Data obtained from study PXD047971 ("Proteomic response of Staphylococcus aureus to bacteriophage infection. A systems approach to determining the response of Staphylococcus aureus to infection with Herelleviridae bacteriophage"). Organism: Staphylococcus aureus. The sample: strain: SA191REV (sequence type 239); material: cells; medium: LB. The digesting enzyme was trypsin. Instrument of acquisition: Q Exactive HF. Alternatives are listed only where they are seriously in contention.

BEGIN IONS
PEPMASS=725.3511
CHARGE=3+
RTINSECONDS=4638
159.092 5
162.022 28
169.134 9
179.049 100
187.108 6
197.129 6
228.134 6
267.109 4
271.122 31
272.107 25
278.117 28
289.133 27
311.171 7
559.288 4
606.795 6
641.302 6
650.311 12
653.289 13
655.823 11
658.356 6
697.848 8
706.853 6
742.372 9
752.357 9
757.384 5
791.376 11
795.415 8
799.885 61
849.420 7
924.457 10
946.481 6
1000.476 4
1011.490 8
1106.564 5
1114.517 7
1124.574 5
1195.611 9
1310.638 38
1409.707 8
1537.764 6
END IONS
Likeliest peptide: C(+57.02)KPVNTFVHESLADVQAVC(+57.02) (confident)
PTMs: carbamidomethylation on C1 and carbamidomethylation on C19
Elemental formula: C93H148N26O30S2
Matched intensity: 67%
Taxon: Bos taurus
Precursor neutral mass: 2173.031 Da
Cleavage: one end was not made by the enzyme
Identified fragments: 179.049 is y1, 278.117 is y2, 289.133 is b2, 946.481 is b8, 606.795 is b10++, 650.311 is b11++, 706.853 is b12++, 742.372 is b13++, 799.885 is b14++, 849.420 is b15++, 271.122 is b2-H2O, 272.107 is b2-NH3, 641.302 is b11-H2O++, 697.848 is b12-H2O++, 791.376 is b14-NH3++, 169.134 is internal PV-CO, 197.129 is internal PV, 228.134 is internal VQ, 267.109 is internal HE, 311.171 is internal PVN, 559.288 is internal PVNTF, 658.356 is internal PVNTFV